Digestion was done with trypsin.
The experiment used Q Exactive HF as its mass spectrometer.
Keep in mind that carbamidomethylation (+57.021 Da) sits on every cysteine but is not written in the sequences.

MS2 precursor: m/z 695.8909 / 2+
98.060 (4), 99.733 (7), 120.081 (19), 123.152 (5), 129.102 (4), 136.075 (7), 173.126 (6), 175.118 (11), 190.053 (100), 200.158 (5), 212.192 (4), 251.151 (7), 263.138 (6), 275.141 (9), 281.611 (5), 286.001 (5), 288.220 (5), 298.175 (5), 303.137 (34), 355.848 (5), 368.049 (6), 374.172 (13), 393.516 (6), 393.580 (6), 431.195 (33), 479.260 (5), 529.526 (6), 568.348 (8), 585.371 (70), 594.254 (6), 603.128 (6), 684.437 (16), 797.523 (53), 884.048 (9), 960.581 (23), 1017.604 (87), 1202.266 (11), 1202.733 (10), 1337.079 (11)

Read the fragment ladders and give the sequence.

The 2+ precursor at m/z 695.8909 corresponds to a neutral mass of 1389.767 Da.

y ladder, read from the C-terminal end, beginning with water plus a proton (19.018):
y1 175.118: +156.100 = R
y 585.371: +410.253 = a gap of unknown composition
y 684.437: +99.066 = V
y 797.523: +113.086 = L/I
y 960.581: +163.058 = Y
y 1017.604: +57.023 = G
The gap from the last y ion to the whole peptide (MH+) is 373.17, which corresponds to a gap of unknown composition

Stepping through the b ions from the N-terminus, beginning from a proton (1.007):
b1 190.053: +189.046 = M(+15.99) with the terminal +42.01
b2 303.137: +113.084 = L/I
b3 374.172: +71.035 = A
b4 431.195: +57.023 = G
b5 594.254: +163.059 = Y

These singly charged ions give only part of the sequence: (ac)-M(ox)LAGYLV<gap 410.253>R. L stands for leucine or isoleucine, which have the same mass.

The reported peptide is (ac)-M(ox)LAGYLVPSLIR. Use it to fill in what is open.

410.253 Da is PSLI, whose residues add up to 410.253.
The peptide's calculated mass is 1389.769 Da.

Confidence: near certain, 99%
Fragment assignments: b1 at 190.05 | y9 at 1017.60 | y5 at 585.37 | y7 at 797.52 | b2 at 303.14 | b4 at 431.20 | y8 at 960.58 | y6 at 684.44 | b3 at 374.17 | y1 at 175.12 | a2 at 275.14 | y5-NH3 at 568.35 | imm(Y) at 136.08 | b5 at 594.25 | internal-PSL at 298.18